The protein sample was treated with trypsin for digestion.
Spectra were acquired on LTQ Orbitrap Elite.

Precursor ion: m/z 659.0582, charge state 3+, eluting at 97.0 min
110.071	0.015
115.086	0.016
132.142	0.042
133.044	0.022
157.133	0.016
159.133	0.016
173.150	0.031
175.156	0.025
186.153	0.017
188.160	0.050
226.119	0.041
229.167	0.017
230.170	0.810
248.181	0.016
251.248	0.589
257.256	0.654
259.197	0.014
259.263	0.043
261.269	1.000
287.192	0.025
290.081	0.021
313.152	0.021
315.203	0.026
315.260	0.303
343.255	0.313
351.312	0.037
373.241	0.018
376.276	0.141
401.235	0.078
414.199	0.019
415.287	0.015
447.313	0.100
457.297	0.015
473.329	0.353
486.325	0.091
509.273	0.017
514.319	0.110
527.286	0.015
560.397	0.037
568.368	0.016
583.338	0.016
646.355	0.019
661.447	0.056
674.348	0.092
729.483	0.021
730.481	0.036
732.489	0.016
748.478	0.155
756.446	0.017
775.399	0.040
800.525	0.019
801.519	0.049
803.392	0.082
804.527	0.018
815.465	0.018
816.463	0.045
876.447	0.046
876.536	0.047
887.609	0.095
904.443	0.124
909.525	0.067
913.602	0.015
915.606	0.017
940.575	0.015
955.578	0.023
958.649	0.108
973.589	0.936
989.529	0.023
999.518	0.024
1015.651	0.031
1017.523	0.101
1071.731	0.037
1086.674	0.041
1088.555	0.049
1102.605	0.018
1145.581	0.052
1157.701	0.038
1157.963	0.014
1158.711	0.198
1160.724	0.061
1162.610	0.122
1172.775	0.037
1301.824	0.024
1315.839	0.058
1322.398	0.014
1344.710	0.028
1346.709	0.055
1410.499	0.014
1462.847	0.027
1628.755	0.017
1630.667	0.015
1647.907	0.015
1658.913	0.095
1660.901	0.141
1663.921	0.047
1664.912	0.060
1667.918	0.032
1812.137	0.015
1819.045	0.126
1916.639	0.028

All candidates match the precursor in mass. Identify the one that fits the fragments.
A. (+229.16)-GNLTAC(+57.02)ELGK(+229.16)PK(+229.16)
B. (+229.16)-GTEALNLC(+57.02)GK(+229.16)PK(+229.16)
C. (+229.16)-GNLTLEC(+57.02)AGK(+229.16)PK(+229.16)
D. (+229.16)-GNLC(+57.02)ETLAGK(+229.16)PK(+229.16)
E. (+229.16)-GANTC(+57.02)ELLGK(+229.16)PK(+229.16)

Selected: D, (+229.16)-GNLC(+57.02)ETLAGK(+229.16)PK(+229.16).

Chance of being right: 99%
Matched peaks: 230.17 is tag ion | 473.33 is y2 | 376.28 is y1 | 904.44 is b6 | 514.32 is b3 | 958.65 is y5 | 1017.52 is b7 | 887.61 is y4 | 674.35 is b4 | 486.33 is a3 | 803.39 is b5 | 401.24 is b2 | 1145.58 is b9 | 1088.56 is b8 | 876.45 is a6 | 775.40 is a5 | 1172.78 is y7 | 1071.73 is y6 | 287.19 is b1 | 999.52 is b7-H2O | 1301.82 is y8 | 989.53 is a7 | 133.04 is Imm-C(cam) | 646.36 is a4 | 373.24 is a2 | 259.20 is a1